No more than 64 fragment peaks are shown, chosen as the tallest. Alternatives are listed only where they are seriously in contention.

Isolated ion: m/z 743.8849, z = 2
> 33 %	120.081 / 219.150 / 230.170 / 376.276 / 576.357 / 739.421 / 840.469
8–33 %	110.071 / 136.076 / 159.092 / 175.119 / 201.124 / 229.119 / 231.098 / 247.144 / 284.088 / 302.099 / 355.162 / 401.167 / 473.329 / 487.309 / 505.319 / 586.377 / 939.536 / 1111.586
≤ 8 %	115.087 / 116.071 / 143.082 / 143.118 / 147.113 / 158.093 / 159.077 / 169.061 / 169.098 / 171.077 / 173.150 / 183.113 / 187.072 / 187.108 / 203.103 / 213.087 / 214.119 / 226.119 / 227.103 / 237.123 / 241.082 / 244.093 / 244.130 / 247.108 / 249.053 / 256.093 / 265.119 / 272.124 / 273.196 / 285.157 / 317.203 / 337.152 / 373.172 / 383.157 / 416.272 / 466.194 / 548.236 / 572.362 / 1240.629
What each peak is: 120.081 [immonium F], 136.076 [immonium Y], 159.077 [int EG-CO], 169.061 [int EG-H2O], 183.113 [int VT-H2O], 187.072 [int EG], 201.124 [int VT], 219.150 [a2], 229.119 [int VE], 230.170 [cleaved tag], 237.123 [int TY-CO], 247.108 [int TY-H2O], 247.144 [b2], 265.119 [int TY], 272.124 [int GDV], 284.088 [int EGD-H2O], 302.099 [int EGD], 373.172 [int GDVT], 376.276 [y1], 401.167 [int VEGD], 487.309 [y2-H2O], 505.319 [y2], 548.236 [b5], 576.357 [y3], 739.421 [y4], 840.469 [y5], 939.536 [y6], 1111.586 [y8], 1240.629 [y9]
Possible sequences:
- FVEGDVTYAEK(tmt) 99%
Mass error: -0.1 ppm; Matched intensity: 74%; Bonds covered: 8 of 10; Species: Drosophila melanogaster; Neutral mass: 1485.755 Da; Order taken from the database: F1-V2, G4-D5

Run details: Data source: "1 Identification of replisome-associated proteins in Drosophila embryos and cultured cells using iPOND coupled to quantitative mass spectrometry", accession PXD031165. The sample was taken from Drosophila melanogaster. Sample details: extract: iPOND streptavidin pull-down of EdU-labelled nascent chromatin; multiplexed conditions: EdU pulse and thymidine chase replicates. Enzymatic digestion was performed using trypsin. Ion dissociation was performed by HCD.